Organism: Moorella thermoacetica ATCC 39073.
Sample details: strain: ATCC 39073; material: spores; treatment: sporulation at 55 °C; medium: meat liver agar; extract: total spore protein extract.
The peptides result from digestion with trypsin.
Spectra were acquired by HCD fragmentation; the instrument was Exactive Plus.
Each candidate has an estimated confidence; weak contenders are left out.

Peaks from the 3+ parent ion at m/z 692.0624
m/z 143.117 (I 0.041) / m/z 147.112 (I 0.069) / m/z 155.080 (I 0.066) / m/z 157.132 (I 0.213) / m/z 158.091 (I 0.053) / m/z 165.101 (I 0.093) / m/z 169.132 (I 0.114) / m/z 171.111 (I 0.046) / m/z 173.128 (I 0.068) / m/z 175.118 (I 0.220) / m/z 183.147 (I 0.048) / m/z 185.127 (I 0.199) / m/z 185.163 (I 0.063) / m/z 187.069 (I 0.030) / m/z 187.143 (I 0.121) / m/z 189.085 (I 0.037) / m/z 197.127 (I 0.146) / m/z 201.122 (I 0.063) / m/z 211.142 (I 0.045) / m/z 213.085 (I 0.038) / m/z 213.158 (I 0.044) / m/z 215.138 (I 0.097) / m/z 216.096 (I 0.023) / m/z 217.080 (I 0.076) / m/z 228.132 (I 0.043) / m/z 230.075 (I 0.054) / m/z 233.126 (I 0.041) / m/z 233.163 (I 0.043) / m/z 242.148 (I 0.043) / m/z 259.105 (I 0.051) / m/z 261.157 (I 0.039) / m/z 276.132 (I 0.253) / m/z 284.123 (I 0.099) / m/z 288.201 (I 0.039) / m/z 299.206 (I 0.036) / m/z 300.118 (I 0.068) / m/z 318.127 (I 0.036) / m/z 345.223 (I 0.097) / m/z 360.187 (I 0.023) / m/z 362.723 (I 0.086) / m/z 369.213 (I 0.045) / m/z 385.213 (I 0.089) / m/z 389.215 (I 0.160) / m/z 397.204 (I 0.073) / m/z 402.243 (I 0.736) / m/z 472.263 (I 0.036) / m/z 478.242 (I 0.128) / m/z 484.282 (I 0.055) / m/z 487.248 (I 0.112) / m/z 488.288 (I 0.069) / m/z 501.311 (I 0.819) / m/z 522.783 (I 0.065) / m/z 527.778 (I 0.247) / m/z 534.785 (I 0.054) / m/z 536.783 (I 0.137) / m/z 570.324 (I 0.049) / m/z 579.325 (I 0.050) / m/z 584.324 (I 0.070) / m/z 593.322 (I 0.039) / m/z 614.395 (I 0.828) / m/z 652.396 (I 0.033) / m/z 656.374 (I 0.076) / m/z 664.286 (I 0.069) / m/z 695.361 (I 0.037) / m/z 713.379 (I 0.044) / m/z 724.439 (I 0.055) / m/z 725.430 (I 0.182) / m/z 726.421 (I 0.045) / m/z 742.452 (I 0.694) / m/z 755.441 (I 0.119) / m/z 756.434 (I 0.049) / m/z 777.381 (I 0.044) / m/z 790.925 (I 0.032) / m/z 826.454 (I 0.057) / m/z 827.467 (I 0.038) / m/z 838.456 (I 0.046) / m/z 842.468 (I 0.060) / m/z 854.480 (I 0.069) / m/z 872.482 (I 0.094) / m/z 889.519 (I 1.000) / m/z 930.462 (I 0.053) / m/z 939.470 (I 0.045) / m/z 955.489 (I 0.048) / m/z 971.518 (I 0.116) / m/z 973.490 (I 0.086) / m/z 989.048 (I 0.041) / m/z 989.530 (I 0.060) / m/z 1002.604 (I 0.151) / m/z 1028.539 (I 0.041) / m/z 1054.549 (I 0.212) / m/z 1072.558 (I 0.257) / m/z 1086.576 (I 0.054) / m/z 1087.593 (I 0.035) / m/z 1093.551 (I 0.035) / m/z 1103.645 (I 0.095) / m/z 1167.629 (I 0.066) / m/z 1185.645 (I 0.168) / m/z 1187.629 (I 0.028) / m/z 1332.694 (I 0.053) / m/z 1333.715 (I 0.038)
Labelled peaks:
y1 +R: 175.118
y2 +L: 288.201
y3 +G: 345.223
y4 +G: 402.243
y5 +V: 501.311
y6 +L: 614.395
y7 +Q: 742.452
y8 +F: 889.519
y9 +I: 1002.604
y10 +T: 1103.645
b2 +VP: 197.127
b3 +Y: 360.187
b4 +K: 488.288
b7 +GPL: 755.441
b8 +S: 842.468
b9 +E: 971.518
b10 +T: 1072.558
b10++: 536.783
b11 +I: 1185.645
b11++: 593.322
y1-NH3: 158.091
y4-NH3: 385.213
y5-NH3: 484.282
y7-NH3: 725.430
y14-H2O++: 756.434
b10-H2O: 1054.549
b10-H2O++: 527.778
b11-H2O: 1167.629
b11-H2O++: 584.324
a2: 169.132
int(GL-CO): 143.117
int(GP): 155.080
int(GL): 171.111
int(LS-CO): 173.128
int(PL-CO): 183.147
int(LV-CO): 185.163
int(TI-CO): 187.143
int(SE-CO): 189.085
int(LS): 201.122
int(PL): 211.142
int(LV): 213.158
int(TI): 215.138
int(SE): 217.080
int(GGL): 228.132
int(IF-CO): 233.163
int(QL): 242.148
int(IF): 261.157
int(FQ): 276.132
int(SET-H2O): 300.118
int(SET): 318.127
int(PYK): 389.215
int(PYKGPL): 656.374
Potential peptides:
1. VPYKGPLSETIFQLVGGLR (confidence 99%)
PTMs: none
Molecular formula: C97H156N24O26
Theoretical neutral mass: 2073.1623 Da
Bond coverage: 15 of 18
Precursor neutral mass: 2073.165 Da